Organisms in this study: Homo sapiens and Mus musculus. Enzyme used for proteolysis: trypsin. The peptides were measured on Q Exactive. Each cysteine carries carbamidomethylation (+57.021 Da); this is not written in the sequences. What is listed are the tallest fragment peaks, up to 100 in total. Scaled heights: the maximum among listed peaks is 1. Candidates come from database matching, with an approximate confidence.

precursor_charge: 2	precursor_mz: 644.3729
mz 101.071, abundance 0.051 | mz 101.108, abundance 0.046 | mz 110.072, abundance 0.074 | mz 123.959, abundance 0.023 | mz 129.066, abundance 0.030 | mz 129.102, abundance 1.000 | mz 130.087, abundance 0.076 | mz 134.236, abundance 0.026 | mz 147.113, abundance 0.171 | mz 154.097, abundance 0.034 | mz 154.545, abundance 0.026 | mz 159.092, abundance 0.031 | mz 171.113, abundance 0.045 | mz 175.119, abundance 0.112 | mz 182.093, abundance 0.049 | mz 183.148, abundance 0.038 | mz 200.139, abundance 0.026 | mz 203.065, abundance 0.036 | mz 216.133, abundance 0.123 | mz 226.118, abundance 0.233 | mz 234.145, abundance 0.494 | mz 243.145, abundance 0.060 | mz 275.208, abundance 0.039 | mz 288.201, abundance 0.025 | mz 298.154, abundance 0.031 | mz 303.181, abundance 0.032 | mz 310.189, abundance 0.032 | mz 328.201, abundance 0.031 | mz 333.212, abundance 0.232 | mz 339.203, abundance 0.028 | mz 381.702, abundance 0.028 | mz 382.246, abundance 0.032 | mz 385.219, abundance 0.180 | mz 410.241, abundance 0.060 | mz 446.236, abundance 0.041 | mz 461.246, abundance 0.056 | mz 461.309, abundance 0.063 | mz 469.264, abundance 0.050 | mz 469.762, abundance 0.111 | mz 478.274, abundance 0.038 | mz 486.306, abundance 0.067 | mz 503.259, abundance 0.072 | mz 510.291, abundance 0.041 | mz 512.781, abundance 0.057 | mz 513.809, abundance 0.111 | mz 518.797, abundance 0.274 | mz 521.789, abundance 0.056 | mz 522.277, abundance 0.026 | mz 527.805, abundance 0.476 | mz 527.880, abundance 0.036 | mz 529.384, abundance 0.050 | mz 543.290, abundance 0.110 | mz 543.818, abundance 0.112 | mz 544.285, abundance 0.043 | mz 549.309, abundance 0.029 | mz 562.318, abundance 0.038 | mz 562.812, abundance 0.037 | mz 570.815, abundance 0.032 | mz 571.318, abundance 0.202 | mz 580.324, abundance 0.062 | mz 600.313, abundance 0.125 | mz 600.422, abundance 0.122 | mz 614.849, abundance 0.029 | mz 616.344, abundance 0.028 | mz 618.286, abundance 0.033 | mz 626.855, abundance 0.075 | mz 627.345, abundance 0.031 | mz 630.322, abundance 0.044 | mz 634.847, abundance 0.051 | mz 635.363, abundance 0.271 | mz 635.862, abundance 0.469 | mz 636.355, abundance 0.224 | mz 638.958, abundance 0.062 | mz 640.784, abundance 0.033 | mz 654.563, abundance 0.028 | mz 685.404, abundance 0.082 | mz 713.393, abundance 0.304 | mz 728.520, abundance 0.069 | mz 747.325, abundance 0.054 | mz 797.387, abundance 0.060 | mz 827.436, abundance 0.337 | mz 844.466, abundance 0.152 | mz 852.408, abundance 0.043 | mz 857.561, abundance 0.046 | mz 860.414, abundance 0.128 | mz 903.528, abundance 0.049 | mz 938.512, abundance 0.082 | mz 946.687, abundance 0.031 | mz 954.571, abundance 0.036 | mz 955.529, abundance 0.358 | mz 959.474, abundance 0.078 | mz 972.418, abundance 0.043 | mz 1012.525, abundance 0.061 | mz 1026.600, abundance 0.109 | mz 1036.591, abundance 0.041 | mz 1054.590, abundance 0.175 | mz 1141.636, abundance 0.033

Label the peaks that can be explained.
147.113	y1
234.145	y2
333.212	y3
461.309	y4
903.528	y8
385.219	b3
600.313	b5
713.393	b6
827.436	b7
955.529	b8
478.274	b8 2+
1054.590	b9
527.805	b9 2+
1141.636	b10
571.318	b10 2+
129.102	y1-H2O
130.087	y1-NH3
216.133	y2-H2O
938.512	b8-NH3
469.264	b8-H2O 2+
469.762	b8-NH3 2+
1036.591	b9-H2O
518.797	b9-H2O 2+
562.318	b10-H2O 2+
562.812	b10-NH3 2+
1026.600	a9
635.363	p-H2O 2+
635.862	p-NH3 2+
243.145	internal NK
101.108	imm(K)

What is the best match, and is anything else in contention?
RIDTNLNKVSK
Certainty: almost certain, 99%
Alternatives: none found

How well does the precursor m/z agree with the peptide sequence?
That is an error of +0.5 ppm, since the calculated m/z is 644.3726.